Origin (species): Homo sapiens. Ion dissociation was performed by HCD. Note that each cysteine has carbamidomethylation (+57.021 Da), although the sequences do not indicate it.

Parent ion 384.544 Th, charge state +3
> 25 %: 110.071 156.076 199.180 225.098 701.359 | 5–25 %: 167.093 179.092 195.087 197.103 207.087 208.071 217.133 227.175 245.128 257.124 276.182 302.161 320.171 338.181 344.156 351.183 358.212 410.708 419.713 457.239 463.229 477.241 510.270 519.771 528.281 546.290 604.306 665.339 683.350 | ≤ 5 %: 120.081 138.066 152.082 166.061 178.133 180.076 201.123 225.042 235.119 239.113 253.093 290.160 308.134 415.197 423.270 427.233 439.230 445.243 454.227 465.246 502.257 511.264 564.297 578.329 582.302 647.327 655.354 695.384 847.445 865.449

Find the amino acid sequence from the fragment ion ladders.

Neutral mass 1150.610 Da (precursor m/z 384.544, 3+).

y series (read from the C-terminus; start 19.018, water plus a proton):
y1 156.076: +137.058 = H
y2 257.124: +101.048 = T
y3 344.156: +87.032 = S
y4 457.239: +113.083 = L/I
y5 604.306: +147.067 = F
y6 701.359: +97.053 = P
Subtracting the last y ion from MH+: 450.26 = residues not identified by this step

Reading the b ions from the N-terminus, with a proton (1.007) as the start:
b2 227.175: +226.168 = a mass that would fit L/I + L/I
b ion 695.384: +468.209 = residues not identified by this step

Across the two ladders, b 227.175 to the complement of y 701.359: 224.09 = a gap (could be H + S, in either order)

What the steps support is <226.168><224.09>PFLSTH; they leave the rest open. L is written for L/I.

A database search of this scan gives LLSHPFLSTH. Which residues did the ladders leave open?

Gap 226.168 -> LL (226.168)
Gap 224.09 -> SH (224.091)
Calculated mass 1150.613 Da; observed 1150.610 Da.

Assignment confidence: almost certain
Peak annotations: [(701.36, "y6"), (225.10, "internal-SH"), (110.07, "immonium H"), (156.08, "y1"), (199.18, "a2"), (338.18, "internal-LSH"), (344.16, "y3"), (320.17, "internal-LSH-H2O"), (419.71, "y7++"), (519.77, "y9++"), (351.18, "y6++"), (457.24, "y4"), (197.10, "internal-SH-CO"), (257.12, "y2"), (604.31, "y5"), (463.23, "y8++"), (410.71, "y7-H2O++"), (245.13, "internal-PF"), (217.13, "b4-H2O++"), (683.35, "y6-H2O"), (358.21, "internal-PFL"), (207.09, "internal-SH-H2O"), (546.29, "internal-PFLST"), (227.18, "b2"), (239.11, "y2-H2O"), (445.24, "internal-PFLS"), (235.12, "internal-HP"), (138.07, "y1-H2O"), (439.23, "y4-H2O"), (454.23, "y8-H2O++"), (695.38, "b6"), (120.08, "immonium F"), (201.12, "internal-LS")]